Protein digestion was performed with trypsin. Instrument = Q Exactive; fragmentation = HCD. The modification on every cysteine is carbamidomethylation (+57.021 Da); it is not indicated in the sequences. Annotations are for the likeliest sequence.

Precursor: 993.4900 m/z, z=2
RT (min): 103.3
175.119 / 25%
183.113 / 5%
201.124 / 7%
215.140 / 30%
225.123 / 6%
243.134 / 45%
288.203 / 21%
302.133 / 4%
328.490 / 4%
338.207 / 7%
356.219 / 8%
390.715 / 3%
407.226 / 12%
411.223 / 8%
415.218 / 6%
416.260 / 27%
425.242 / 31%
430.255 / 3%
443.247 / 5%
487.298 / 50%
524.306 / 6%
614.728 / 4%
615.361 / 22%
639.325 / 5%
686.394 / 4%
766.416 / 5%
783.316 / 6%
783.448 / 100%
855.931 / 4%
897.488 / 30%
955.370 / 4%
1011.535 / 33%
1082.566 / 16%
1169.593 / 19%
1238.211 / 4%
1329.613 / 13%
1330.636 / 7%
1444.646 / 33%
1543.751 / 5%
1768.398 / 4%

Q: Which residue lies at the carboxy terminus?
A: R, that is, arginine.

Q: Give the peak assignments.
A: {"175.119": "y1 +R", "288.203": "y2 +L", "416.260": "y3 +Q", "487.298": "y4 +A", "615.361": "y5 +Q", "686.394": "y6 +A", "783.448": "y7 +P", "897.488": "y8 +N", "1011.535": "y9 +N", "1082.566": "y10 +A", "1169.593": "y11 +S", "1329.613": "y12 +C", "1444.646": "y13 +D", "243.134": "b2 +EI", "356.219": "b3 +L", "443.247": "b4 +S", "766.416": "y7-NH3", "225.123": "b2-H2O", "338.207": "b3-H2O", "425.242": "b4-H2O", "524.306": "b5-H2O", "639.325": "b6-H2O", "215.140": "a2", "183.113": "int(LS-H2O)", "201.124": "int(LS)", "302.133": "int(SVD)", "415.218": "int(LSVD)"}

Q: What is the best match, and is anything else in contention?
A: EILSVDCSANNPAQAQLR - 0.99

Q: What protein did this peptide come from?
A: Clusterin (CLU, A0A5F7ZJ02), residues 347 to 364.

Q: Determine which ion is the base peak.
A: The signal at m/z 783.448 is annotated y7: the last 7 residues (PAQAQLR), charge 1+.

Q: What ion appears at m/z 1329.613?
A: Peak m/z 1329.613 -> y12: the last 12 residues (CSANNPAQAQLR), charge 1+.